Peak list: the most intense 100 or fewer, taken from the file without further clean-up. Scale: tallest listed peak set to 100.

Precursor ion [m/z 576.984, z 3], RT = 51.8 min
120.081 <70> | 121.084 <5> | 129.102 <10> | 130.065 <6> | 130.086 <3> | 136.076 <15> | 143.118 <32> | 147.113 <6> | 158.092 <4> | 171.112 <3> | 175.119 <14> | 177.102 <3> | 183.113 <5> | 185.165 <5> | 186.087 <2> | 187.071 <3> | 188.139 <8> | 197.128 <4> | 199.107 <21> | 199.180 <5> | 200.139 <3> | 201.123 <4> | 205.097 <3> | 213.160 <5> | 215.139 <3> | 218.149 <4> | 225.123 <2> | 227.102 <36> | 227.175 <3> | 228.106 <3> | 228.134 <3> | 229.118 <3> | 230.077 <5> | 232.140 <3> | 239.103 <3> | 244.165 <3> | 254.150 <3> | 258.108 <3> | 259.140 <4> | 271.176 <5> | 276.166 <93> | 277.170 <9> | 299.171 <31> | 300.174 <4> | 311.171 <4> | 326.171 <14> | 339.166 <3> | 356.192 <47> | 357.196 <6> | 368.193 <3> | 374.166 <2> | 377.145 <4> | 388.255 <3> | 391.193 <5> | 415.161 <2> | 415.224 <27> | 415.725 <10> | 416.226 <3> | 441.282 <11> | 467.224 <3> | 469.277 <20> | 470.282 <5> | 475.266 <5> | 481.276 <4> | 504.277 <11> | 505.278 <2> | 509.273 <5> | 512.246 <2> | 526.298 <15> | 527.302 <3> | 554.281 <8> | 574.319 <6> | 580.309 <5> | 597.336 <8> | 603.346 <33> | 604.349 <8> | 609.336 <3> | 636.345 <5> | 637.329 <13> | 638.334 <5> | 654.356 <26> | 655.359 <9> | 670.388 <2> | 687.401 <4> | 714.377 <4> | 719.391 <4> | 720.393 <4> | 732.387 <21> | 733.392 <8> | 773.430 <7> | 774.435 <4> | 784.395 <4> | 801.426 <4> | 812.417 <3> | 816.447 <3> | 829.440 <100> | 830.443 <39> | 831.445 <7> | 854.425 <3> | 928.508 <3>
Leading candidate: [+57.0215]-IQGIGAGFVPEVLDTR
Est. probability: 90%
Molecular formula: C77H125N21O24
Source protein: cysteine synthase (cysK, C7GAZ8)
Species: Roseburia intestinalis
Precursor neutral mass: 1727.930 Da
Residues the ladder does not order: none
Ions assigned: 120.08 (imm F); 121.08 (imm F isotope); 143.12 (a1); 158.09 (y1-NH3); 171.11 (b1); 175.12 (y1); 177.10 (int. GF-CO); 185.17 (int. VL-CO); 186.09 (int. QG); 197.13 (int. VP); 199.11 (int. PE-CO); 201.12 (int. EV-CO); 205.10 (int. GF); 213.16 (int. VL); 227.10 (int. PE); 228.11 (int. PE isotope); 228.13 (int. GIG); 229.12 (int. EV); 259.14 (y2-NH3); 271.18 (a2); 276.17 (y2); 277.17 (y2 isotope); 299.17 (b2); 300.17 (b2 isotope); 326.17 (int. VPE); 339.17 (b3-NH3); 356.19 (b3); 357.20 (b3 isotope); 374.17 (y3-NH3); 391.19 (y3); 415.22 (y7^2+); 415.73 (y7^2+ isotope); 416.23 (y7^2+ 2nd isotope); 441.28 (a4); 469.28 (b4); 470.28 (b4 isotope); 504.28 (y4); 505.28 (y4 isotope); 509.27 (b5-NH3); 526.30 (b5); 527.30 (b5 isotope); 554.28 (int. PEVLD); 580.31 (b6-NH3); 597.34 (b6); 603.35 (y5); 604.35 (y5 isotope); 636.35 (b7-H2O); 637.33 (b7-NH3); 638.33 (b7-NH3 isotope); 654.36 (b7); 655.36 (b7 isotope); 714.38 (y6-H2O); 732.39 (y6); 733.39 (y6 isotope); 773.43 (a8); 774.44 (a8 isotope); 784.40 (b8-NH3); 801.43 (b8); 812.42 (y7-NH3); 829.44 (y7); 830.44 (y7 isotope); 831.45 (y7 2nd isotope); 928.51 (y8)

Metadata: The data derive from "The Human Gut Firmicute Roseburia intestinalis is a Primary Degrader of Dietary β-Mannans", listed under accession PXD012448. organism=Roseburia intestinalis L1-82. Experimental condition: strain: L1-82; genome: PRJNA30005; medium: YCFA with 0.5% glucose; time: mid-exponential phase. The proteins underwent trypsin digestion. The peptide ions were fragmented by HCD; the mass spectrometer was Q Exactive.